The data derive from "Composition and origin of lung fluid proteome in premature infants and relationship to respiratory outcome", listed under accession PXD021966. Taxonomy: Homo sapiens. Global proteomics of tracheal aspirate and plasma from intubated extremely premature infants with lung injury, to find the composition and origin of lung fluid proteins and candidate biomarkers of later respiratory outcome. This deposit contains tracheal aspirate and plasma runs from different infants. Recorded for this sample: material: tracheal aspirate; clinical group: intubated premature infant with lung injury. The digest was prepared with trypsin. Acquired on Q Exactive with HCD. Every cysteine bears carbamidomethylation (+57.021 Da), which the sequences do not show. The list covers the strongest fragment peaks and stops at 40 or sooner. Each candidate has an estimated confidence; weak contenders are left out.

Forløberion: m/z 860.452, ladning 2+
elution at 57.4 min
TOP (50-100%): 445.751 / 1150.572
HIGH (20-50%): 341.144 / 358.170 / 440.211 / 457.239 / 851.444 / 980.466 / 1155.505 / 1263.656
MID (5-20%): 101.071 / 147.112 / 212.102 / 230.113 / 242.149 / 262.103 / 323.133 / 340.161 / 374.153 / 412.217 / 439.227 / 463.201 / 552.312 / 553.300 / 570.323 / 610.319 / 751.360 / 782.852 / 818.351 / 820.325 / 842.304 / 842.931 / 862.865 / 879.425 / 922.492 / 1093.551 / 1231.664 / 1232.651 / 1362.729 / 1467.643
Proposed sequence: QTQVLGLTQTCETLK - very strong
PTMs: only the fixed ones
Molecular formula: C72H126N20O26S
Intensity explained: 67%
Cleavages seen: 9 of 14
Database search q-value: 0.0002
Protein match: Integrin alpha-M (ITGAM, P11215)
Protein positions: 701-715
Neutral mass: 1718.889 Da
Order taken from the database: Q1-T2, T10-L14
What each peak is:
1150.572,y(10)
1263.656,y(11)
980.466,y(8)
440.211,y(7)^2+
341.144,b(3)-NH3
851.444,precursor-H2O^2+
457.239,b(4)
358.170,b(3)
101.071,a(1)
1093.551,y(9)
1362.729,y(12)
439.227,b(4)-H2O
230.113,b(2)
879.425,y(7)
610.319,b(6)-NH3
751.360,y(6)
552.312,b(5)-H2O
147.112,y(1)
340.161,b(3)-H2O
212.102,b(2)-H2O
570.323,b(5)
553.300,b(5)-NH3